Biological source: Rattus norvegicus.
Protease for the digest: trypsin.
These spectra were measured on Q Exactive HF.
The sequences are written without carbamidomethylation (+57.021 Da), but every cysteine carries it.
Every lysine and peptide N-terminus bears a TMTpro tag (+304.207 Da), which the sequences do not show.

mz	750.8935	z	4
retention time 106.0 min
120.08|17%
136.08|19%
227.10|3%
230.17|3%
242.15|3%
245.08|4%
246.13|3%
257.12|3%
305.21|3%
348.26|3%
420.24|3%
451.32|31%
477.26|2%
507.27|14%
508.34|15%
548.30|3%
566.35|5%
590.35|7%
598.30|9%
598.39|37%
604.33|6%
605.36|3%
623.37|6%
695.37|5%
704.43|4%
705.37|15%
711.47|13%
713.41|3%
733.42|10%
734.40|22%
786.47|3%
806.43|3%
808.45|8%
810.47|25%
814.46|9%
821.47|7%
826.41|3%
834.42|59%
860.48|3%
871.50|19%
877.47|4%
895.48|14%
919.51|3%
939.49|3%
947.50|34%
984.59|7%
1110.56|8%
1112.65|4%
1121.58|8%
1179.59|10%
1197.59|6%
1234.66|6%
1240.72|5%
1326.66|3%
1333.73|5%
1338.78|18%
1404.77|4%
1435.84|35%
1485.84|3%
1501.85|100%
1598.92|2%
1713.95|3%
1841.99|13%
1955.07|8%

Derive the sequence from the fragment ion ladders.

The precursor, m/z 750.8935 with charge state 4+, has neutral mass 2999.545 Da.

y series (read from the C-terminus; start 19.018, water plus a proton):
y1 451.32: +432.30 = K(+304.21)
y2 598.39: +147.07 = F
y3 711.47: +113.08 = L/I
y4 871.50: +160.03 = C(+57.02)
y5 984.59: +113.09 = L/I
y6 1112.65: +128.06 = Q
Last y -> MH+ (whole peptide): 1887.90 = residues left unassigned

b ions read from the N-terminal end; the starting point is a proton (1.007):
b1 420.24: +419.23 = D with the terminal +304.21
b2 477.26: +57.02 = G
b3 590.35: +113.09 = L/I
b4 705.37: +115.02 = D
b5 834.42: +129.05 = E
b6 947.50: +113.08 = L/I
b7 1110.56: +163.06 = Y
b8 1197.59: +87.03 = S

Joining the ladders at b 1197.59 and y 1112.65: 691.32 = residues left unassigned

From these steps alone: DGLDELYS<691.32>QLCLFK. I and L are not distinguished.

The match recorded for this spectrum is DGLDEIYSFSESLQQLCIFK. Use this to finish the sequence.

691.32: FSESLQ, 691.318 by calculation
Peptide mass: 2999.545 Da (calculated).

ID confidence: 0.99
Fragment matches: imm(F) (120.08); imm(Y) (136.08); internal LQ (242.15); internal DE (245.08); internal QQ (257.12); tag ion (305.21); b1+ (420.24); y1+ (451.32); b2+ (477.26); b3+ (590.35); y2+ (598.39); b4+ (705.37); y3+ (711.47); a5+ (806.43); b5+ (834.42); y4+ (871.50); a6+ (919.51); b6+ (947.50); y5+ (984.59); b7+ (1110.56); y6+ (1112.65); b8-H2O+ (1179.59); b8+ (1197.59); b9-H2O+ (1326.66)